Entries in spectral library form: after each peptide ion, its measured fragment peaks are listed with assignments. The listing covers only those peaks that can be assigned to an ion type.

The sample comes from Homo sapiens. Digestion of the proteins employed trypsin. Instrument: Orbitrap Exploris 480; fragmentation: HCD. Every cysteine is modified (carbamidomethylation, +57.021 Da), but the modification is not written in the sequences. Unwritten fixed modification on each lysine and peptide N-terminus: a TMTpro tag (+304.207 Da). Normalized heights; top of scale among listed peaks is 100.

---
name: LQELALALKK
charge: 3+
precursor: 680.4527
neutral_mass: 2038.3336
data:
- [305.214, 67, "whole tag"]
- [390.303, 34, "a1"]
- [418.298, 91, "b1"]
- [451.320, 100, "y1"]
- [546.357, 37, "b2"]
- [675.399, 59, "b3"]
- [788.483, 35, "b4"]
- [859.520, 59, "b5"]
- [972.606, 28, "b6"]
- [1043.642, 35, "b7"]
Certainty: almost certain

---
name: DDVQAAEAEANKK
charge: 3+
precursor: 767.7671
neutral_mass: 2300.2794
data:
- [305.214, 100, "whole tag"]
- [420.241, 34, "b1"]
- [451.320, 76, "y1"]
- [535.269, 87, "b2"]
- [634.336, 49, "b3"]
- [762.394, 46, "b4"]
- [833.430, 25, "b5"]
- [904.471, 32, "b6"]
- [1104.547, 22, "b8"]
Certainty: almost certain

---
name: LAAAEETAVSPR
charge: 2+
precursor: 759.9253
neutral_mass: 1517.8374
data:
- [112.087, 17, "imm. R-NH3"]
- [175.119, 39, "y1"]
- [255.145, 79, "y2-NH3"]
- [272.171, 58, "y2"]
- [305.214, 64, "whole tag"]
- [342.177, 31, "y3-NH3"]
- [359.204, 31, "y3"]
- [390.303, 50, "a1"]
- [418.298, 89, "b1"]
- [489.335, 51, "b2"]
- [529.309, 24, "y5"]
- [560.372, 56, "b3"]
- [630.356, 73, "y6"]
- [631.409, 60, "b4"]
- [888.441, 16, "y8"]
- [889.500, 25, "b6"]
- [959.479, 35, "y9"]
- [990.542, 22, "b7"]
- [1030.516, 50, "y10"]
- [1061.581, 25, "b8"]
- [1101.553, 100, "y11"]
Certainty: almost certain

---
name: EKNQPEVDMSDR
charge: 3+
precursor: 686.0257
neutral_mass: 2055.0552
data:
- [112.087, 10, "imm. R-NH3"]
- [158.092, 11, "y1-NH3"]
- [175.119, 89, "y1"]
- [227.102, 10, "internal PE"]
- [273.119, 7, "y2-NH3"]
- [305.214, 14, "whole tag"]
- [434.256, 15, "b1"]
- [441.197, 8, "internal PEVD"]
- [490.804, 13, "b3++"]
- [508.218, 100, "y4"]
- [554.833, 24, "b4++"]
- [623.244, 12, "y5"]
- [667.881, 8, "b6++"]
- [722.314, 20, "y6"]
- [774.928, 11, "b8++"]
- [948.408, 51, "y8"]
- [1059.440, 9, "y9-NH3"]
- [1190.510, 12, "y10"]
Certainty: almost certain

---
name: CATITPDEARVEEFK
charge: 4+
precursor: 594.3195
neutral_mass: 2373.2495
data:
- [120.081, 15, "imm. F"]
- [213.087, 11, "internal PD"]
- [215.139, 13, "internal TI"]
- [305.214, 18, "whole tag"]
- [451.320, 26, "y1"]
- [465.245, 60, "b1"]
- [508.287, 10, "a2"]
- [536.282, 57, "b2"]
- [591.843, 20, "y7++"]
- [598.388, 13, "y2"]
- [609.335, 14, "a3"]
- [619.319, 68, "b3-H2O"]
- [637.330, 100, "b3"]
- [656.365, 29, "y8++"]
- [713.878, 37, "y9++"]
- [750.415, 25, "b4"]
- [762.400, 64, "y10++"]
- [812.928, 12, "y11++"]
Certainty: almost certain